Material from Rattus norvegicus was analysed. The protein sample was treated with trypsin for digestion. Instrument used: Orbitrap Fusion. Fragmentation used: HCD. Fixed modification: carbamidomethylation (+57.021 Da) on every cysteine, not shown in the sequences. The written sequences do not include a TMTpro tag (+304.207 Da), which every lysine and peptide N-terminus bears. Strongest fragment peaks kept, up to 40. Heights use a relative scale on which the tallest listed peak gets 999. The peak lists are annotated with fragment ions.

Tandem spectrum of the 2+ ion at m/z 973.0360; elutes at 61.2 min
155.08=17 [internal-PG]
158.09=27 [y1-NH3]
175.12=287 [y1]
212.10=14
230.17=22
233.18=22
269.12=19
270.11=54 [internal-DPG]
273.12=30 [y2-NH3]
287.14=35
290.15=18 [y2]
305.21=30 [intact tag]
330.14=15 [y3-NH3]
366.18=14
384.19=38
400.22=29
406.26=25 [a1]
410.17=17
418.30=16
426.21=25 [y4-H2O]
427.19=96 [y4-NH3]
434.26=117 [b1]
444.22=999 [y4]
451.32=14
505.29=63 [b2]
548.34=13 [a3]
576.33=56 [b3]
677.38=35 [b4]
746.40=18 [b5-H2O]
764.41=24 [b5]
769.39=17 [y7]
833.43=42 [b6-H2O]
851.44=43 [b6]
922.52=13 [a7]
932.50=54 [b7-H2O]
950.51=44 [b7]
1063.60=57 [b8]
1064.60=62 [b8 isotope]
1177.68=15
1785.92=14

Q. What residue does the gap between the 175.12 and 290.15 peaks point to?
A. They sit 115.03 apart, and that matches aspartate (D) (residue mass 115.03).

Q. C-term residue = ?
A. Residue: arginine (R).

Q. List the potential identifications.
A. EAATSSVLLPLDPGDR (secure, 99%)

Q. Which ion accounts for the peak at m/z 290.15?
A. Ion y2 is the peak at m/z 290.15: the last 2 residues (DR), charge 1+.

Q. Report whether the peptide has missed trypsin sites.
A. Missed sites: 0.